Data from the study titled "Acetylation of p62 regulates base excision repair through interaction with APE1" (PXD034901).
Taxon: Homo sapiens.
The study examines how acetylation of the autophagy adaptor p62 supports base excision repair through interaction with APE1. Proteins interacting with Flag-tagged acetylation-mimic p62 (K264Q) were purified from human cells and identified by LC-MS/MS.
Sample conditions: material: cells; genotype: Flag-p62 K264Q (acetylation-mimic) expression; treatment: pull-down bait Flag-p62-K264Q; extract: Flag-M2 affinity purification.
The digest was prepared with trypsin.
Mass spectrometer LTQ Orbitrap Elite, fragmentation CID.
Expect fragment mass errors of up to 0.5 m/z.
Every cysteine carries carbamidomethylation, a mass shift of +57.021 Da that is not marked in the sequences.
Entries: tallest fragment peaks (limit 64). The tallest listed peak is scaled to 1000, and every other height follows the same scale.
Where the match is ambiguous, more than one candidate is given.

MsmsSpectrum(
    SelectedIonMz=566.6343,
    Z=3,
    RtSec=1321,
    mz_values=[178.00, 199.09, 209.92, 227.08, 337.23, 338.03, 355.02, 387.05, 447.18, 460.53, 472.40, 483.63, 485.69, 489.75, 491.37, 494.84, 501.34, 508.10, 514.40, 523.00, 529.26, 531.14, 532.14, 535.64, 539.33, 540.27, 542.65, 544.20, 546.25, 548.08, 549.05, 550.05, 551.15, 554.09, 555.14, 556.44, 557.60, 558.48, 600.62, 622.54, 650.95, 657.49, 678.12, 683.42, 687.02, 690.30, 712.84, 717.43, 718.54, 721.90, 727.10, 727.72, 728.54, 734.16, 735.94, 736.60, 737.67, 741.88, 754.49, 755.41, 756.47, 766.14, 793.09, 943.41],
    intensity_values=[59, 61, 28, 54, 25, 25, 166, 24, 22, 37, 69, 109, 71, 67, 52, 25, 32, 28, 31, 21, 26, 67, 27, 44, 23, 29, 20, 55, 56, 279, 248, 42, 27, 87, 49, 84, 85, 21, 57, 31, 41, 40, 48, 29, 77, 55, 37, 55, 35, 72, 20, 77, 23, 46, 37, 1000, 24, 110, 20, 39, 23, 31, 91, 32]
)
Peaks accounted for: 227.08 b2; 447.18 y4; 472.40 y9^2; 554.09 y10^2; 687.02 y12^2; 717.43 y7; 736.60 y13^2; 755.41 b6; 756.47 b6+i; 793.09 y14^2; 943.41 y9
Likeliest peptide: LLVEHYPEGVNAQTK (0.99)
Mods: none; Molecular formula: C76H120N20O24; Calculated monoisotopic mass: 1696.8784 Da; Precursor mass error: +1.6 ppm; Bonds covered: 7 of 14; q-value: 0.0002; Neutral mass: 1696.881 Da; Residues whose order the peaks leave open: E4-H5, P7-E8, G9-N11, A12-K15